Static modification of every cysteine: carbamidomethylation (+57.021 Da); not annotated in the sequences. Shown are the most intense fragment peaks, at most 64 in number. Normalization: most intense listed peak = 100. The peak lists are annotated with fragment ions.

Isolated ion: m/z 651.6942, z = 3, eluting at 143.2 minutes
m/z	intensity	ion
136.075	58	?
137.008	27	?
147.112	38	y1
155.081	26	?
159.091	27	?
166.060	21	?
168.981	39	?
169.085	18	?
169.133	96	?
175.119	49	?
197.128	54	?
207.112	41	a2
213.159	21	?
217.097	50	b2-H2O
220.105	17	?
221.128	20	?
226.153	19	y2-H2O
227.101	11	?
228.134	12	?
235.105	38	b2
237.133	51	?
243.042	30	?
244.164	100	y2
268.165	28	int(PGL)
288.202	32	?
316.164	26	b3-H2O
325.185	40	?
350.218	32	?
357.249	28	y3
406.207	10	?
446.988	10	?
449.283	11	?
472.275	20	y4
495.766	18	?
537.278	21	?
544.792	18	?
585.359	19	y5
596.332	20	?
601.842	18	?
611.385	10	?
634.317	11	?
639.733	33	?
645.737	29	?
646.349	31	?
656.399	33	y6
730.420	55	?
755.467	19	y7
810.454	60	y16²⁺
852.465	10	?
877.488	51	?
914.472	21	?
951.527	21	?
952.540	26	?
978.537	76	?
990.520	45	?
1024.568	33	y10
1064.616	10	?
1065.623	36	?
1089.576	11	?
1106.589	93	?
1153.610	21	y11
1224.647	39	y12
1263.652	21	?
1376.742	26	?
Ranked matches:
1. FSVPGLKAEGPDVALDLPK [firm, 99%]
Mods: none; Elemental formula: C90H145N21O27; Monoisotopic mass: 1952.0619 Da; Share of listed intensity explained: 30%; Bond coverage: 12 of 18; Measured neutral mass: 1952.061 Da; Order not fixed by the main ion series: F1-S2, P4-K7, G10-D12

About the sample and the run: Species listed for the study: Macaca mulatta and Rattus norvegicus. Recorded for this sample: material: dorsolateral prefrontal cortex; time: 28.6 years of age; age group: aged; extract: heat-stable fraction, total lysate (unenriched). Digest: trypsin. Spectra were acquired on Q Exactive.